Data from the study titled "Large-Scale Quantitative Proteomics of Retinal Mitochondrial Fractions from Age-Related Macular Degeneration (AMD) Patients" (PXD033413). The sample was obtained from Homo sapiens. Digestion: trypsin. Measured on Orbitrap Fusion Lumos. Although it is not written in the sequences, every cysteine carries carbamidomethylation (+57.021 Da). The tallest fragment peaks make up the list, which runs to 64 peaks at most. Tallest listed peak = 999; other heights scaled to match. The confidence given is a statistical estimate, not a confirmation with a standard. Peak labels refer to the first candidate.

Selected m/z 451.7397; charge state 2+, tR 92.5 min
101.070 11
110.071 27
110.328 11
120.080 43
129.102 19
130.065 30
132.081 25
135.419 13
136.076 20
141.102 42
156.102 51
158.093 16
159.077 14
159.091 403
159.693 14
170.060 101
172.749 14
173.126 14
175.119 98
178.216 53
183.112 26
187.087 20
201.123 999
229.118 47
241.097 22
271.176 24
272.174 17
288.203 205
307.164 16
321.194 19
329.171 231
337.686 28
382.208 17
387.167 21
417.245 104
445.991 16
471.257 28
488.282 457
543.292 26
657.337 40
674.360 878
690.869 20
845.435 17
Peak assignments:
158.093 y1-NH3
159.091 immonium W
175.119 y1
201.123 a2
229.118 b2
271.176 y2-NH3
288.203 y2
329.171 y5-NH3^2
337.686 y5^2
387.167 int(WAE)
417.245 y3
471.257 y4-NH3
488.282 y4
657.337 y5-NH3
674.360 y5
Peptide matches:
* DIWAELR (prob. 0.99)
PTMs: none
Formula: C41H63N11O12
Mass error: -1.0 ppm
Matched intensity: 83%
Backbone bonds with an ion: 5 of 6
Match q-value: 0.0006
Protein's organism: Homo sapiens